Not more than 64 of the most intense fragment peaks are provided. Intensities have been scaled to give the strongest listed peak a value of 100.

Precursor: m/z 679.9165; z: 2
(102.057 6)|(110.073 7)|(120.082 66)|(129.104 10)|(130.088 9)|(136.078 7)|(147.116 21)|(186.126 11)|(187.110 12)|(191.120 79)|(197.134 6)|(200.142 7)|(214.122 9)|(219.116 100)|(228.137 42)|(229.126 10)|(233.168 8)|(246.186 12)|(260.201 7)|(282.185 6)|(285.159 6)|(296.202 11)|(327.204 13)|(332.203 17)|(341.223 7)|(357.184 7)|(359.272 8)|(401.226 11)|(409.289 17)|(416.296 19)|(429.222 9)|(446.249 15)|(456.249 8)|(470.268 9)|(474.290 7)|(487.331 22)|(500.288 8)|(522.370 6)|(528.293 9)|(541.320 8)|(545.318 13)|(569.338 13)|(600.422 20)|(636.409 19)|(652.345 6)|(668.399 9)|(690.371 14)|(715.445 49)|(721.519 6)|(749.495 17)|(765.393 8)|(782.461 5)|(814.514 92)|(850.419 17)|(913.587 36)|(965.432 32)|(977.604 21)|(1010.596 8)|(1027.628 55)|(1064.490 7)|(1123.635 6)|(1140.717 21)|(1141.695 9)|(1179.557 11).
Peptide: AFLNVVDIAGLVK 99%
Modified residues: none
Calculated mass: 1357.7969 Da
Error: +15.8 ppm
Matched intensity: 67%
Backbone bonds with an ion: 11 of 12
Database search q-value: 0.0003
Source protein: Obg-like ATPase 1 (OLA1, Q9NTK5)
Specificity: one end was not made by the enzyme
Order taken from the database: A1-F2
Ions assigned: 120.082 immonium F; 129.104 y(1)-H2O; 130.088 y(1)-NH3; 147.116 y(1); 186.126 internal-NV-CO; 191.120 a(2); 200.142 internal-LN-CO; 214.122 internal-NV; 219.116 b(2); 228.137 internal-LN; 246.186 y(2); 332.203 b(3); 341.223 internal-AGLV; 357.184 internal-DIAG; 359.272 y(3); 416.296 y(4); 429.222 b(4)-NH3; 446.249 b(4); 487.331 y(5); 528.293 b(5)-NH3; 545.318 b(5); 600.422 y(6); 715.445 y(7); 814.514 y(8); 913.587 y(9); 1010.596 y(10)-NH3; 1027.628 y(10); 1140.717 y(11)

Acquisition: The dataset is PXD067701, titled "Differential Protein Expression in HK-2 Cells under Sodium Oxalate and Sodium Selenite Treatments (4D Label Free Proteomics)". The sample was sourced from Homo sapiens. Recorded for this sample: strain: HK-2; material: cells; treatment: sodium oxalate. Digestion protease: trypsin. MS2 spectra: HCD, acquired on Q Exactive.